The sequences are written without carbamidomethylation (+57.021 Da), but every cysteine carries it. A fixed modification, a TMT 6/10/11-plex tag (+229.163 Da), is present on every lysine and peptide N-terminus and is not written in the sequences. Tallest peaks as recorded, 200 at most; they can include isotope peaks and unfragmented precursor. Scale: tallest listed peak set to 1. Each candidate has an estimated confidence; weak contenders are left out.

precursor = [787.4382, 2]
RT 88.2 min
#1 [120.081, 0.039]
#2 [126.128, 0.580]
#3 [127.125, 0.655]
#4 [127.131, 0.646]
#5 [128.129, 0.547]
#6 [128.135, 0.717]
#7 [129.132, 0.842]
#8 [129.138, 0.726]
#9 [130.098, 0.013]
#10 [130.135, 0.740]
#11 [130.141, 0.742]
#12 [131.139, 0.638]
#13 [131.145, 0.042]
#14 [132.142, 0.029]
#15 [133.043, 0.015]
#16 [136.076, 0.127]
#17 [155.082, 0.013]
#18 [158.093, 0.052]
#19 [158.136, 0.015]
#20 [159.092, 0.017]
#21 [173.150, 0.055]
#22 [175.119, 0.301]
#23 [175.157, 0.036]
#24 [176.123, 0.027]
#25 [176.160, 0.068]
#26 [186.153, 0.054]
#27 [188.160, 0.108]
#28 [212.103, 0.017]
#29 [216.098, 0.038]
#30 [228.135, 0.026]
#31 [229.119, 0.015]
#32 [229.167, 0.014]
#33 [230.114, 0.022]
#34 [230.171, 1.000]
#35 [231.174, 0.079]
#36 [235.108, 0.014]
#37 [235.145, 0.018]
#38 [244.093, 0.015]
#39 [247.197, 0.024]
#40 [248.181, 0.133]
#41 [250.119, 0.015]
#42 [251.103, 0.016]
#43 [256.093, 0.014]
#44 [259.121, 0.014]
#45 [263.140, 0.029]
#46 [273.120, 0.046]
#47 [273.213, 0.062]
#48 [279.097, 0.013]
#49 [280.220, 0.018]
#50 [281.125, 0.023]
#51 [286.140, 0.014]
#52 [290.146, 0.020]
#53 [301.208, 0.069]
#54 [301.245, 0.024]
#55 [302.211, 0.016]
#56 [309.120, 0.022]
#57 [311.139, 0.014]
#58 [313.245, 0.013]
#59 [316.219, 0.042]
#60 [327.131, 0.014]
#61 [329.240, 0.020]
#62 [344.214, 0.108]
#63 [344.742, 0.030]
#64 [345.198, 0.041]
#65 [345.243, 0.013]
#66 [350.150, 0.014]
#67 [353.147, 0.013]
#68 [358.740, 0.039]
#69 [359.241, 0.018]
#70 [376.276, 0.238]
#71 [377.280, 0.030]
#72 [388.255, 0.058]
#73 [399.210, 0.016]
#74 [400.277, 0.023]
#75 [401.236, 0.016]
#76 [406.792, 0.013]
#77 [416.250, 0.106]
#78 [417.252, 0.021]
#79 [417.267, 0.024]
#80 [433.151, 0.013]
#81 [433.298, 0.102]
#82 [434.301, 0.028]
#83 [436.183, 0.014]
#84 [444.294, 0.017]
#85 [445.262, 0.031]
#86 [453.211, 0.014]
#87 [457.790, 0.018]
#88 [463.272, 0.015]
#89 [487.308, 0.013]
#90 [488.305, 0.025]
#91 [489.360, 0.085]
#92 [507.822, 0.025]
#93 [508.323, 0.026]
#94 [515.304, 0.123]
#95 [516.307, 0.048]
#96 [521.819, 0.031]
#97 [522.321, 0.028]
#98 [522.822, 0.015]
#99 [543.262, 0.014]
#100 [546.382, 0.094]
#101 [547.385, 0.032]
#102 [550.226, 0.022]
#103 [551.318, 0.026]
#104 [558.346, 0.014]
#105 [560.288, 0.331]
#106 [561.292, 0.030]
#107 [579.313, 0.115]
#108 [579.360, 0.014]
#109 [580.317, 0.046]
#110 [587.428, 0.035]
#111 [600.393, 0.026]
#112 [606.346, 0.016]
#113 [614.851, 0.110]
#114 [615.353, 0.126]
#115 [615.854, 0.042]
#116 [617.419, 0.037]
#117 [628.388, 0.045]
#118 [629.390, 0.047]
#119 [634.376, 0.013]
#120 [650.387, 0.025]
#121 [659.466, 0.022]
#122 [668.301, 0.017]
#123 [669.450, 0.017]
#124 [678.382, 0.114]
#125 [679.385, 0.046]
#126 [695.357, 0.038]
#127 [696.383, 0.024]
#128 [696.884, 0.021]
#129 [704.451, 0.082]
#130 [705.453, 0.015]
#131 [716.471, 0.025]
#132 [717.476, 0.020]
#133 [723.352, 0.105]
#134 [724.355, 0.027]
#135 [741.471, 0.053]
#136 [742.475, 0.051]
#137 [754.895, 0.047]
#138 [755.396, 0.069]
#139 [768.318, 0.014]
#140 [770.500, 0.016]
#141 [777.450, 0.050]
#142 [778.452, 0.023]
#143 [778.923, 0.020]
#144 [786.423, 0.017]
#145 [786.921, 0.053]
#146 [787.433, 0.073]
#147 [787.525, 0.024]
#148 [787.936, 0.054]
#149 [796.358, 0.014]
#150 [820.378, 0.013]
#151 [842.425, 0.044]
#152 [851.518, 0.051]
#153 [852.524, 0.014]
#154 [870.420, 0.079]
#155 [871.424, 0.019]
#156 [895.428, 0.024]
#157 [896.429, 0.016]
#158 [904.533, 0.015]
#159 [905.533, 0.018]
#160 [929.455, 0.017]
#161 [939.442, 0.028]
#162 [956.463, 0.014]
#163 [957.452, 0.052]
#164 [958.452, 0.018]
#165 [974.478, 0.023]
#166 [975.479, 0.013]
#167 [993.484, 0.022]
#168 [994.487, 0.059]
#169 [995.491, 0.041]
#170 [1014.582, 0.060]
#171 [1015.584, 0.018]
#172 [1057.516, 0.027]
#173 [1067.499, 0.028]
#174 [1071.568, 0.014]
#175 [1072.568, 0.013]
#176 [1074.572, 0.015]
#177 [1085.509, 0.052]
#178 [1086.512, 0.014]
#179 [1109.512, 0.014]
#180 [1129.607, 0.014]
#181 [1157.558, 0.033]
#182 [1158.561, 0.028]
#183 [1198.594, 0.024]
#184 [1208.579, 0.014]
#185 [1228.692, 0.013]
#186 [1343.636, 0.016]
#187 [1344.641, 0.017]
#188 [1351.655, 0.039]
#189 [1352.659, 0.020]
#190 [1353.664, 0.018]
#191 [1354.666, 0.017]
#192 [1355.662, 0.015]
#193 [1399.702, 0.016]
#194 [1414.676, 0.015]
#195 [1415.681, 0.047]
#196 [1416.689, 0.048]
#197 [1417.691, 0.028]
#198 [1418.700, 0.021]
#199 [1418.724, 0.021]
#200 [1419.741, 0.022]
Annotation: 376.276: y1 +K; 489.360: y2 +L; 617.419: y3 +Q; 704.451: y4 +S; 851.518: y5 +F; 1014.582: y6 +Y; 1129.607: y7 +D; 344.214: b1 +N; 445.262: b2 +T; 560.288: b3 +D; 723.352: b4 +Y; 870.420: b5 +F; 957.452: b6 +S; 1085.509: b7 +Q; 1198.594: b8 +L; 600.393: y3-NH3; 543.262: b3-NH3; 939.442: b6-H2O; 1067.499: b7-H2O; 316.219: a1; 417.267: a2; 695.357: a4; 842.425: a5; 929.455: a6; 1057.516: a7; 778.923: parent-NH3²⁺; 787.433: parent²⁺; 120.081: Imm-F; 136.076: Imm-Y; 230.171: cleaved tag; 126.128: reporter; 127.125: reporter; 127.131: reporter; 128.129: reporter; 128.135: reporter; 129.132: reporter; 129.138: reporter; 130.135: reporter; 130.141: reporter; 131.139: reporter; 131.145: reporter; 132.142: reporter isotope; 231.174: cleaved tag isotope; 377.280: y1 isotope; 561.292: b3 isotope; 705.453: y4 isotope; 724.355: b4 isotope; 787.936: parent²⁺ isotope; 852.524: y5 isotope; 871.424: b5 isotope; 958.452: b6 isotope; 1015.584: y6 isotope; 1086.512: b7 isotope
Shortlist:
#1 NTDYFSQLK | very high
PTMs: only the fixed ones
Chemical formula: C66[13C]8H114N14[15N]2O21
Theoretical neutral mass: 1572.8554 Da
Share of listed intensity explained: 67%
Bonds covered: 8 of 8
Protein's organism: Mus musculus

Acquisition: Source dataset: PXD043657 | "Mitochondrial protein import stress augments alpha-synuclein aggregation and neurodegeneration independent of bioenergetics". Species: Mus musculus. Digestion enzyme: trypsin. MS/MS acquired on Orbitrap Fusion Lumos.